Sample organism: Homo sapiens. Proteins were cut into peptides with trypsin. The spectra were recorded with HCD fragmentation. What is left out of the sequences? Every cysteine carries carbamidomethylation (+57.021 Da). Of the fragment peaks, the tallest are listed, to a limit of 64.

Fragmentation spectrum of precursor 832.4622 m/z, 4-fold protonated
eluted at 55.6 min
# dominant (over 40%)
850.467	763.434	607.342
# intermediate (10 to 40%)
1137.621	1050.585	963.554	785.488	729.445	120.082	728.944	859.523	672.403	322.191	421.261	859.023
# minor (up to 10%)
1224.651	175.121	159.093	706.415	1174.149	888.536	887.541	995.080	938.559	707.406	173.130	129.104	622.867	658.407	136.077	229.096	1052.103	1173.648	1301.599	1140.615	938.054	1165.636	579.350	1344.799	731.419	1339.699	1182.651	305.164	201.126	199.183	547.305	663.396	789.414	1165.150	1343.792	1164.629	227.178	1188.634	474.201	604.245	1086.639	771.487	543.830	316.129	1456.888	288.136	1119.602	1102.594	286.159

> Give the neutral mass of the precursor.
Multiplying (m/z − 1.00728) by 4 gives a neutral mass of 3325.820 Da.

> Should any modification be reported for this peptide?
No reportable modification.

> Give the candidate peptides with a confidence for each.
LDKLRKNAFASVILFGTNNSSSISGVWVFR
Assignment confidence: 99%

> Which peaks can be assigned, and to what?
175.121: y1 | 322.191: y2 | 421.261: y3 | 607.342: y4 | 706.415: y5 | 763.434: y6 | 850.467: y7 | 963.554: y8 | 1050.585: y9 | 1137.621: y10 | 1224.651: y11 | 543.830: b9++ | 579.350: b10++ | 622.867: b11++ | 1343.792: b12 | 672.403: b12++ | 1456.888: b13 | 728.944: b13++ | 785.488: b14++ | 859.023: b15++ | 887.541: b16++ | 938.054: b17++ | 995.080: b18++ | 1052.103: b19++ | 1182.651: b22++ | 305.164: y2-NH3 | 1119.602: y10-H2O | 663.396: b12-H2O++ | 1173.648: b22-H2O++ | 201.126: a2 | 199.183: int(IL-CO) | 227.178: int(IL) | 229.096: int(NN) | 286.159: int(VW) | 316.129: int(NNS) | 120.082: F immonium | 159.093: W immonium | 729.445: b13++ iso1 | 859.523: b15++ iso1 | 938.559: b17++ iso1 | 1174.149: b22-H2O++ iso1 | 1344.799: b12 iso1

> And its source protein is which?
Elongation factor 1-gamma (EEF1G, P26641), residues 349 to 378.